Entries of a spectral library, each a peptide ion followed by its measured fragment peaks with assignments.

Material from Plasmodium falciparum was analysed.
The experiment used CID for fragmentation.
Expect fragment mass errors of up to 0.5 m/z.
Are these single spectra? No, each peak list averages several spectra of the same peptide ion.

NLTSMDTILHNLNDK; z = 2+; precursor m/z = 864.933
-----
360.2; 2
376.1; 8 (y_3)
512.3; 7
603.4; 52 (y_5)
646.4; 2
692.2; 4
693.0; 7
707.4; 4
723.4; 11 (y_6-NH3)
740.4; 100 (y_6)
752.0; 28
853.4; 74 (y_7)
854.4; 26 (y_7+i)
966.5; 12 (y_8)
967.5; 8 (y_8+i)
972.5; 11 (b_9-NH3)
989.5; 13 (b_9)
1067.5; 52 (y_9)
1109.5; 6 (b_10-NH3)
1127.5; 16
1182.6; 29 (y_10)
1223.5; 3 (b_11-NH3)
1240.5; 11 (b_11)
1313.6; 14 (y_11)
1354.6; 10
1355.6; 4
1400.6; 15 (y_12)
1468.6; 7
1501.6; 11 (y_13)
1582.6; 17 (b_14)
1583.7; 18 (b_14+i)
-----
Chance of being right: 99%

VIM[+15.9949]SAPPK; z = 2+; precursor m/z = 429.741
-----
158.9; 2
185.1; 9 (a_2)
187.2; 1
213.0; 8 (b_2)
244.2; 2 (y_2)
247.6; 2
261.2; 2
306.3; 1
315.0; 4
323.7; 5 (y_6(2+))
341.0; 100 (y_3)
342.1; 25
353.2; 1
358.0; 3
358.7; 33
360.0; 15 (b_3)
361.2; 2 (b_3+i)
371.1; 2
386.2; 2
387.0; 1
390.8; 2
411.1; 3
412.2; 5 (y_4)
415.6; 2
420.8; 9 (precursor-H2O(2+))
421.8; 2
423.0; 9
423.7; 2
444.2; 1
470.7; 1
475.6; 1
482.1; 1
484.3; 1
490.3; 1
499.3; 14 (y_5)
500.4; 10
501.3; 1
518.3; 6 (b_5)
519.2; 2 (b_5+i)
553.3; 1
582.4; 2
597.4; 1
615.5; 2
616.3; 1
646.3; 47 (y_6)
647.3; 16 (y_6+i)
672.3; 5
673.2; 2
759.4; 2
-----
Chance of being right: 99%